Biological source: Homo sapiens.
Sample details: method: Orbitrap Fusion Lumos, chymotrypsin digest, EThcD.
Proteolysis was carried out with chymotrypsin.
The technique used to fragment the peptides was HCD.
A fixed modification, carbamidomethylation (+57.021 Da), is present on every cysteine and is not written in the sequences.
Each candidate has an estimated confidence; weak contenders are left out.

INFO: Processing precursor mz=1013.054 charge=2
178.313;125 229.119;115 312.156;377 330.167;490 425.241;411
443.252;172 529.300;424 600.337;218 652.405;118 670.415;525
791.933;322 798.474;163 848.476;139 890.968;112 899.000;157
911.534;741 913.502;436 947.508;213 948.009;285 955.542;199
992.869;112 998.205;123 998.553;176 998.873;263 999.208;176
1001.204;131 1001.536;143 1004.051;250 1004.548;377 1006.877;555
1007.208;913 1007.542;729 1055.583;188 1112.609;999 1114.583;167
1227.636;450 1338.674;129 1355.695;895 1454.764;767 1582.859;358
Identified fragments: y9 = 911.534, y11 +GS = 1055.583, y12 +G = 1112.609, y13 +D = 1227.636, y14 +Q = 1355.695, y15 +V = 1454.764, y16 +K = 1582.859, y16 2+ = 791.933, y17 2+ +I = 848.476, y18 2+ +T = 899.000, y19 2+ +L = 955.542, b2 +DL = 229.119, b3 +T = 330.167, b4 +I = 443.252, b6 +KV = 670.415, b7 +Q = 798.474, b8 +D = 913.502, b11 +GGS = 1114.583, b18 2+ = 890.968, b19 2+ +L = 947.508, y14-NH3 = 1338.674, b3-H2O = 312.156, b4-H2O = 425.241, b6-H2O = 652.405, parent-H2O 2+ = 1004.051, parent-NH3 2+ = 1004.548, b19 2+ isotope = 948.009
Best candidate: DLTIKVQDGGSPPRASSALL
Confidence: 99%
Close rivals: n/a
Calculated monoisotopic mass: 2024.0902 Da | Share of listed intensity explained: 70% | Bond coverage: 12 of 19 | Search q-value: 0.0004 | Protein match: Protocadherin-1 (PCDH1, Q08174) | Species: Homo sapiens